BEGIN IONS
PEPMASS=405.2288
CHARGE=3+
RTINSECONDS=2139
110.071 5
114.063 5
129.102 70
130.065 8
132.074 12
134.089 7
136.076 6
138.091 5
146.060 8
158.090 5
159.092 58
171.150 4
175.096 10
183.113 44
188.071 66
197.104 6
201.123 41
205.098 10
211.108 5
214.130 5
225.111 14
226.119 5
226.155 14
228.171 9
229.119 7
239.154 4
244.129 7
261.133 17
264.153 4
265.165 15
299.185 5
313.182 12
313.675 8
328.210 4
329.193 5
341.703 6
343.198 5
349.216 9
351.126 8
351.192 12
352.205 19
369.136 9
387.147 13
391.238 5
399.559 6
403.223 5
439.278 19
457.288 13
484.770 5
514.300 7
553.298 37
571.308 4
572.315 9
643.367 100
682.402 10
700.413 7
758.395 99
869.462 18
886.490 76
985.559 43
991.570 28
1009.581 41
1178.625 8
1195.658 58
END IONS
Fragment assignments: 205.098 [y1]; 643.367 [y5]; 758.395 [y6]; 886.490 [y7]; 985.559 [y8]; 329.193 [y8^3]; 229.119 [b2]; 571.308 [b5]; 1009.581 [b9]; 313.675 [y5-NH3^2]; 869.462 [y7-NH3]; 484.770 [y8-NH3^2]; 211.108 [b2-H2O]; 553.298 [b5-H2O]; 991.570 [b9-H2O]; 201.123 [a2]; 214.130 [int GR]; 226.155 [int PK]; 228.171 [int VK]; 244.129 [int KD]; 343.198 [int VKD]; 439.278 [int GRPK]; 159.092 [W immonium]
Ranked matches:
1. EVVKDGRPKW (confidence 99%)
Modified residues: none
Calculated monoisotopic mass: 1212.6615 Da
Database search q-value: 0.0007
Protein: Protein PRRC2B (PRRC2B, Q5JSZ5)
Species: Homo sapiens
Precursor neutral mass: 1212.665 Da
Residues whose order the peaks leave open: E1-V2, G6-K9

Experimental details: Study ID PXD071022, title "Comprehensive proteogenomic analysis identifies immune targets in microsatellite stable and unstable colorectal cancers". Organism: Homo sapiens. Sample details: material: primary tumor tissue (large intestine); clinical group: colorectal adenocarcinoma; extract: HLA class I peptides (W6/32 immunoprecipitation). No digest: the peptides were measured without adding a protease. The instrument was Orbitrap Ascend.